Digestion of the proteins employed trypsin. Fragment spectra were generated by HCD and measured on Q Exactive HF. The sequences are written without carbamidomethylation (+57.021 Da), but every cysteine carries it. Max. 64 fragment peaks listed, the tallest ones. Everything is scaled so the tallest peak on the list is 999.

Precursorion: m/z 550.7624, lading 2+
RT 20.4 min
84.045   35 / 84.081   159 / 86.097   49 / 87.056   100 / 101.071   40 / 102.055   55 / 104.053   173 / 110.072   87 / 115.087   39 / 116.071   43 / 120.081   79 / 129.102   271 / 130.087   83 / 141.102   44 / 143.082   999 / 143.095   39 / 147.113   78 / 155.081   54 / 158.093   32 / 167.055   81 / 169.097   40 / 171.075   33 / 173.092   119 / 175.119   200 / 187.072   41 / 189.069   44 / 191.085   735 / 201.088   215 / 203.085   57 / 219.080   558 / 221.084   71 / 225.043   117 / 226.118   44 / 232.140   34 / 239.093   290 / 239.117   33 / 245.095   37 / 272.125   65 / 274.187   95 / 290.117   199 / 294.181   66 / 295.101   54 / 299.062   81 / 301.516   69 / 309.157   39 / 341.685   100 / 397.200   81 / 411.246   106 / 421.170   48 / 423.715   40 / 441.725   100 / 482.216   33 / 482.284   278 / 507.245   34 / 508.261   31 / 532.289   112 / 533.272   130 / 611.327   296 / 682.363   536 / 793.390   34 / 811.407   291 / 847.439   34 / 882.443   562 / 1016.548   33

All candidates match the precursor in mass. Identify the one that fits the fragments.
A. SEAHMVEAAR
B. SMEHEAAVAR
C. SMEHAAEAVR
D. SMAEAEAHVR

D (SMAEAEAHVR). b and y ion matches: 2 for A, 5 for B, 6 for C and 13 for D.

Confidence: 0.99
Labelled peaks: 84.05: immonium E-H2O, 102.06: immonium E, 104.05: immonium M, 110.07: immonium H, 158.09: y1-NH3, 173.09: internal-AE-CO, 175.12: y1, 191.09: a2, 201.09: internal-AE, 203.09: internal-MA, 219.08: b2, 272.13: internal-AEA, 274.19: y2, 290.12: b3, 341.69: y6^2, 397.20: y7-H2O^2, 411.25: y3, 441.73: y8^2, 482.28: y4, 507.25: y9^2, 611.33: y5, 682.36: y6, 793.39: y7-H2O, 811.41: y7, 882.44: y8